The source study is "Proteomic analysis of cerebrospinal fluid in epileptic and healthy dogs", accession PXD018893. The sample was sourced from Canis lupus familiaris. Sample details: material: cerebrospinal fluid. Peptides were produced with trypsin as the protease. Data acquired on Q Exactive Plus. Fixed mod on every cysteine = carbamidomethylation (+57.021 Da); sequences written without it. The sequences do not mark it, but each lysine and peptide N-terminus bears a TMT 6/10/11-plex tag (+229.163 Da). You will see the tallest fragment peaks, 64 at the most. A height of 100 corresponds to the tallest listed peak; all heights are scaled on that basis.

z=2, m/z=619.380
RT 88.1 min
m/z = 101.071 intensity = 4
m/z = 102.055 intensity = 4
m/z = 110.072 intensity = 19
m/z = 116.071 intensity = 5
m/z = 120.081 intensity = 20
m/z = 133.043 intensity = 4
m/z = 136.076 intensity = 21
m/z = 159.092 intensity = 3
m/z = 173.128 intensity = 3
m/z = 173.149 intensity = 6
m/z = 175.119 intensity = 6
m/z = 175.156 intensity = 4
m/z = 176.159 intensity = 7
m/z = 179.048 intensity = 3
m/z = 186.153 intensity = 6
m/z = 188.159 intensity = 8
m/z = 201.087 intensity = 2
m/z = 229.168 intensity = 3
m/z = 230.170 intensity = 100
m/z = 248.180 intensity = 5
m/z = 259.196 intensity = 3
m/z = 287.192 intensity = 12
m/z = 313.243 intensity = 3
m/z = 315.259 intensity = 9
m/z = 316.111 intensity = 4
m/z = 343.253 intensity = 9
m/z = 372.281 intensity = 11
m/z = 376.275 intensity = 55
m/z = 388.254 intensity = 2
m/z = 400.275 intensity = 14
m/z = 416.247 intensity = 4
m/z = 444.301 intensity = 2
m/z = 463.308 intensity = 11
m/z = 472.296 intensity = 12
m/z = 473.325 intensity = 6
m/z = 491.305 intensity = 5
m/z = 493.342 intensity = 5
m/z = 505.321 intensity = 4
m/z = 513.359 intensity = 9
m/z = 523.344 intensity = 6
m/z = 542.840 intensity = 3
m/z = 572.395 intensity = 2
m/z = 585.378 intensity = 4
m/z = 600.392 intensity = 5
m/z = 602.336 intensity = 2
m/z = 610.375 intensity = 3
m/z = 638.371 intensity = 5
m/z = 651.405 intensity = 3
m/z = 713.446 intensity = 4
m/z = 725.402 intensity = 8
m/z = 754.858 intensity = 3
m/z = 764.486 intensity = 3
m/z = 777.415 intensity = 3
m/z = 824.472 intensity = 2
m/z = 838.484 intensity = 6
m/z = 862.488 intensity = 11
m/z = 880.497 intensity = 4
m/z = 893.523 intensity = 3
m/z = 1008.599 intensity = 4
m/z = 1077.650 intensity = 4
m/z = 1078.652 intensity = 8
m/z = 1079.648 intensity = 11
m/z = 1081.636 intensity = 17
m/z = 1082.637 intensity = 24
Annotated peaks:
mz,ion
376.275,y1
491.305,y2
638.371,y3
725.402,y4
838.484,y5
287.192,b1
400.275,b2
513.359,b3
600.392,b4
862.488,b6
259.196,a1
372.281,a2
572.395,a4
610.375,precursor-H2O 2+
120.081,imm. F
230.170,cleaved tag
Candidates:
* GILSFDK (0.99)
PTMs: only the fixed ones
Formula: C52[13C]8H98N10[15N]2O15
Calculated monoisotopic mass: 1236.7484 Da
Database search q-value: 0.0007
Termini: one end was not made by the enzyme
Residues whose order the peaks leave open: none